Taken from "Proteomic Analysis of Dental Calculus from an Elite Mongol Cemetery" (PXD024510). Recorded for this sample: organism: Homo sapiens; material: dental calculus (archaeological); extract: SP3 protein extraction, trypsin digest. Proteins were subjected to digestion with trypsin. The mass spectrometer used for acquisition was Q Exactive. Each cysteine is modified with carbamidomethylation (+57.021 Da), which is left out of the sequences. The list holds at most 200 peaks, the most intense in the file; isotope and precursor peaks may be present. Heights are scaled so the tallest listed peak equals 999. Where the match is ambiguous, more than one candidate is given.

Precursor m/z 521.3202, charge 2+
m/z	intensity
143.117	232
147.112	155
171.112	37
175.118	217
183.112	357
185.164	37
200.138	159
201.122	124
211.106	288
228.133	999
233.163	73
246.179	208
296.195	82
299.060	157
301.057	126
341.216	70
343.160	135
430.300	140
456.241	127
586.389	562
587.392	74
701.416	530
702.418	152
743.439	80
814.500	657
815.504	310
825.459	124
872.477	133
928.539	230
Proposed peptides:
- LNLDGVAIVK - 99%
PTMs: none; Calculated mass: 1040.6230 Da; Error: +2.7 ppm; Backbone bonds with an ion: 7 of 9; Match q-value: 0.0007; Residues the ladder does not order: G5-V6, A7-I8
Ion assignments: 143.117 = int. VA-28, 147.112 = y1, 171.112 = int. VA, 200.138 = a2, 211.106 = b2-17, 228.133 = b2, 246.179 = y2, 341.216 = b3, 343.160 = int. NLD, 430.300 = y4, 456.241 = b4, 586.389 = y6, 587.392 = y6 isotope, 701.416 = y7, 702.418 = y7 isotope, 814.500 = y8, 815.504 = y8 isotope, 928.539 = y9